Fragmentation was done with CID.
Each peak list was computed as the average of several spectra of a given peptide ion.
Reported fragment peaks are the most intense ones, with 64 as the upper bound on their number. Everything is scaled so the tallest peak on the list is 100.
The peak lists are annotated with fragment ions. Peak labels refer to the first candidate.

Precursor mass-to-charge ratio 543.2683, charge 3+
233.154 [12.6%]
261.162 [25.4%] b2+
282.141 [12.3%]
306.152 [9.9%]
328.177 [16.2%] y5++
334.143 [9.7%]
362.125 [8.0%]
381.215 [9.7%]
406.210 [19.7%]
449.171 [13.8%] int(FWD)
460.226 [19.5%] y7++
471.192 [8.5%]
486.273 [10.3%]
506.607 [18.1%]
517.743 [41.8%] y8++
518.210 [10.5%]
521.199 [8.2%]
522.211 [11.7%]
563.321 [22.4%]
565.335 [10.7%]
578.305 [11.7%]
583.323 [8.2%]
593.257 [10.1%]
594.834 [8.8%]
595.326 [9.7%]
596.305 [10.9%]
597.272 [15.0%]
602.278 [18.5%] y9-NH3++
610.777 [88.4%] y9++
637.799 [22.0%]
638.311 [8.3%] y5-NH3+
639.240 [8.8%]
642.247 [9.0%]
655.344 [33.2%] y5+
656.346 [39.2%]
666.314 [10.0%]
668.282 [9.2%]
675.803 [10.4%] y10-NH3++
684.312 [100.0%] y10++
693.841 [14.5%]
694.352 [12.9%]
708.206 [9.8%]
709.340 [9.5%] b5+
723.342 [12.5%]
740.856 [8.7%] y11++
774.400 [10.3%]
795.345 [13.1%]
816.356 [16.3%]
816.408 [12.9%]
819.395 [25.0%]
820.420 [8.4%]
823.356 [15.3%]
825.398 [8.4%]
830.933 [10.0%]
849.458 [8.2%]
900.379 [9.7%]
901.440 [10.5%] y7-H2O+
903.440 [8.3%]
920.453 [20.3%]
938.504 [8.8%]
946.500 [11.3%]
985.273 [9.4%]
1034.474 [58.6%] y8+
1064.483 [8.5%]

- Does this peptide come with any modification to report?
  Nope.

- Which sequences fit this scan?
  FLFWDTYHLTER, secure, 99%